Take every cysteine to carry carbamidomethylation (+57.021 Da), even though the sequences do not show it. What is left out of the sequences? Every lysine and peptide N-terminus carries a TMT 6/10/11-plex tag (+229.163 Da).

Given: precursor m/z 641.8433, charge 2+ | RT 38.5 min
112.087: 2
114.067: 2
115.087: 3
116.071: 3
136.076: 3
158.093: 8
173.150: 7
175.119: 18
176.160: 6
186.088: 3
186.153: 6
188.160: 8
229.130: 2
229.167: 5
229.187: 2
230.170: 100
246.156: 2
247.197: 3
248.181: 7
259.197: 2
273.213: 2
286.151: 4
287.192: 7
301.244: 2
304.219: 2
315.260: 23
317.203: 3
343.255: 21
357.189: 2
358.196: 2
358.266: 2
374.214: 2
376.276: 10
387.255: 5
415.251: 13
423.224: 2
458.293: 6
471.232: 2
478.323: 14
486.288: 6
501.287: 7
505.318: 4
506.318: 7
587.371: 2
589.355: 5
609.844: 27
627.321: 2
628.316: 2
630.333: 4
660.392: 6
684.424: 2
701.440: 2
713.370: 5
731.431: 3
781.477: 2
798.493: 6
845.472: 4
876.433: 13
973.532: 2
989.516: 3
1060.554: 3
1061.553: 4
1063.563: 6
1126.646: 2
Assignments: 175.12 = y1, 246.16 = y2, 374.21 = y4, 630.33 = y7, 343.26 = b1, 506.32 = b2, 158.09 = y1-NH3, 229.13 = y2-NH3, 286.15 = y3-NH3, 357.19 = y4-NH3, 471.23 = y5-NH3, 713.37 = y8-CH4SO, 876.43 = y9-CH4SO, 589.36 = b3-CH4SO, 660.39 = b4-CH4SO, 731.43 = b5-CH4SO, 845.47 = b6-CH4SO, 973.53 = b8-CH4SO, 315.26 = a1, 478.32 = a2, 609.84 = precursor-CH4SO²⁺, 112.09 = imm R-NH3, 136.08 = imm Y, 230.17 = whole tag
Plausible peptides:
#1 IYM[+15.9949]AANAGAR: very strong, 99%
Formula: C52[13C]4H92N15[15N]O16S
Theoretical neutral mass: 1281.6702 Da
Precursor error: +1.4 ppm
Intensity explained: 63%
Bond coverage: 6 of 9
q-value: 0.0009

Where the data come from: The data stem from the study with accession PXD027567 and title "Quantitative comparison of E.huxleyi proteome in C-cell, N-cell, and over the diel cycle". The sample was prepared from Emiliania huxleyi. Digestion was done with trypsin. The fragmentation method was HCD, and the measurements were made on Q Exactive HF.